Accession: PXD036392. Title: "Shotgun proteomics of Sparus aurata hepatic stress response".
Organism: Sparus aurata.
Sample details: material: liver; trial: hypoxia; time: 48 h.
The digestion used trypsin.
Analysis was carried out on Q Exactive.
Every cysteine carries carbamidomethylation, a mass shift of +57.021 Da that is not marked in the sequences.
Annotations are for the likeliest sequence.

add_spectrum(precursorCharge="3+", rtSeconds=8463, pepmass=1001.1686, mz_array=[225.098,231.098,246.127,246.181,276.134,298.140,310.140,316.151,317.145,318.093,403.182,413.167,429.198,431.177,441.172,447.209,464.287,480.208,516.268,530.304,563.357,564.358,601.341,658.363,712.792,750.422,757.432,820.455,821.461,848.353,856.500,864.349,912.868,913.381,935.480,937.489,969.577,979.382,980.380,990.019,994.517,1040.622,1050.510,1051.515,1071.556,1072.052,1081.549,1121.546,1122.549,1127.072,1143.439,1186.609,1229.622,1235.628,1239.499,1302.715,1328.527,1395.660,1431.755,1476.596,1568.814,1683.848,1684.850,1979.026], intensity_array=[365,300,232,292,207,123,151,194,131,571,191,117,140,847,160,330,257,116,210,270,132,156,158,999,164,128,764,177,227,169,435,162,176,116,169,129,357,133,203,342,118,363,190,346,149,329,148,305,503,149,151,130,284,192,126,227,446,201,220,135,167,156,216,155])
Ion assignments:
530.304,y6
601.341,y7
658.363,y8
757.432,y9
856.500,y10
969.577,y11
1040.622,y12
1302.715,y14
1431.755,y15
1568.814,y16
1683.848,y17
1979.026,y20
990.019,y20++
1071.556,y21++
1229.622,y24++
316.151,b3
431.177,b4
1127.072,y22-NH3++
298.140,b3-H2O
413.167,b4-H2O
403.182,a4
317.145,int STQ
318.093,int SDD
480.208,int STQY
1072.052,y21++ isotope
1684.850,y17 isotope
Candidate sequences:
1) ISDDISTQYPVVDHEFDALVVGAGGAGLR: 99%
Modified residues: none; Mass error: +0.4 ppm; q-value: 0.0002; Source protein: Succinate dehydrogenase [ubiquinone] flavoprotein subunit, mitochondrial (SDHA, A0A0F6MX15); Protein positions: 46-74; Organism: Sparus aurata